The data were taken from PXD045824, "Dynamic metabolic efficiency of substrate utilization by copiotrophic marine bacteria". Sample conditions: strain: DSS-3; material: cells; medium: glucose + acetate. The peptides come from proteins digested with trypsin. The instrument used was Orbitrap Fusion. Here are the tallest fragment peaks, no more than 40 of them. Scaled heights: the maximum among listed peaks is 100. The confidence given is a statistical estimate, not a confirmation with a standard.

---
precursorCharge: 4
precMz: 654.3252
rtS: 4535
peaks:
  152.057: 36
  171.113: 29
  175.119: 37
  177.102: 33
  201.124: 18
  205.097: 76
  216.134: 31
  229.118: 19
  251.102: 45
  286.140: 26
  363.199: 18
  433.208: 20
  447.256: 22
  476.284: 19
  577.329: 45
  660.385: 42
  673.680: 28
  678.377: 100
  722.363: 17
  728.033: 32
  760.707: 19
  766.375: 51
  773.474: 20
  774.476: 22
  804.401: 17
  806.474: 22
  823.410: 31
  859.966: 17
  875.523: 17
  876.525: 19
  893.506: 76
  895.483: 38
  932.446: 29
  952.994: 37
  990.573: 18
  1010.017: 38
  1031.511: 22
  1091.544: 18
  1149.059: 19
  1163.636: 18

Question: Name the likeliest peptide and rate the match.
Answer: FGLDYNDANDRAVNGVSKTTITSR
Estimated confidence: very high

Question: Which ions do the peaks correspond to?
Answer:
175.12  y1
363.20  y3
476.28  y4
577.33  y5
678.38  y6
806.47  y7
893.51  y8
447.26  y8++
1163.64  y11
859.97  y16++
895.48  y17++
952.99  y18++
1010.02  y19++
673.68  y19+++
1091.54  y20++
728.03  y20+++
1149.06  y21++
766.38  y21+++
205.10  b2
433.21  b4
177.10  a2
171.11  GL internal
201.12  LD-CO internal
216.13  SK internal
229.12  LD internal
286.14  GLD internal